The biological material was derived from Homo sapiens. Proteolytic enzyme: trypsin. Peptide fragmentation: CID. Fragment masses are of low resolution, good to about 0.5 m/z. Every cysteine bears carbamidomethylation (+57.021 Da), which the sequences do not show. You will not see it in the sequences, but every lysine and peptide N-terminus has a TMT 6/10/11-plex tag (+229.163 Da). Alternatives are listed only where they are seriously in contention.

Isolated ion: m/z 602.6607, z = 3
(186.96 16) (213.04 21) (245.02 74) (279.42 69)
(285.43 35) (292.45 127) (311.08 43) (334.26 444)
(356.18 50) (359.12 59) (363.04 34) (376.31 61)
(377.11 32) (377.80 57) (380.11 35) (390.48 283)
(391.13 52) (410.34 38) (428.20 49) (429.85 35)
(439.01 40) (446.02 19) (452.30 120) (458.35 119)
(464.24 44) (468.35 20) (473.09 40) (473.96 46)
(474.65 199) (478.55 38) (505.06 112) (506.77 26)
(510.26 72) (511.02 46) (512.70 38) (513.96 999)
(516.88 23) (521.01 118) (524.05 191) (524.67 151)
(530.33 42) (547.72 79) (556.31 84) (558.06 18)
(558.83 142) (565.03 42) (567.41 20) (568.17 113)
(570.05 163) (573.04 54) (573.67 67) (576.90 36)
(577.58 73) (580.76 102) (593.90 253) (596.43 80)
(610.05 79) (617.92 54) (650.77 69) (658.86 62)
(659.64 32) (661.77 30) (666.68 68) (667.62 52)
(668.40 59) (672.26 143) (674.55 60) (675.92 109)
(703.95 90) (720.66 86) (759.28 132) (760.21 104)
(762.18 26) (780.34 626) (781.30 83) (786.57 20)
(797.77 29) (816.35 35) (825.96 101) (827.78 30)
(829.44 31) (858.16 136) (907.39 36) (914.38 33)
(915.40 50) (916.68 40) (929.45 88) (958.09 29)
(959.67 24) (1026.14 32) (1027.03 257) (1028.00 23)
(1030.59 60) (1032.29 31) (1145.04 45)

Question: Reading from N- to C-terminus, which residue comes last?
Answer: Residue: arginine (R).

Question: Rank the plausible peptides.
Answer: QDHGLPAVSVDSPVR, 99%

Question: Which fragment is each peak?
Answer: b4^2 = 334.26, y7^2 = 380.11, b5^2 = 390.48, y8^2 = 429.85, y4 = 458.35, b2 = 473.09, b7^2 = 474.65, y10^2 = 513.96, b8^2 = 524.05, y5-17 = 556.31, b9-18^2 = 558.83, b9^2 = 568.17, y11^2 = 570.05, y6 = 672.26, y7 = 759.28, b5 = 780.34, b5 iso1 = 781.30, y8 = 858.16, y9 = 929.45

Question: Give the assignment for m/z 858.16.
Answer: The ion y8 accounts for m/z 858.16: the last 8 residues (VSVDSPVR), charge 1+.

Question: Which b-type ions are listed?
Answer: b2, b4, b5, b7, b8 and b9.

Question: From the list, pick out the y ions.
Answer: y4, y6, y7, y8, y9, y10 and y11.

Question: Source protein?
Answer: USP6 N-terminal-like protein (USP6NL, Q92738), residues 773 to 787.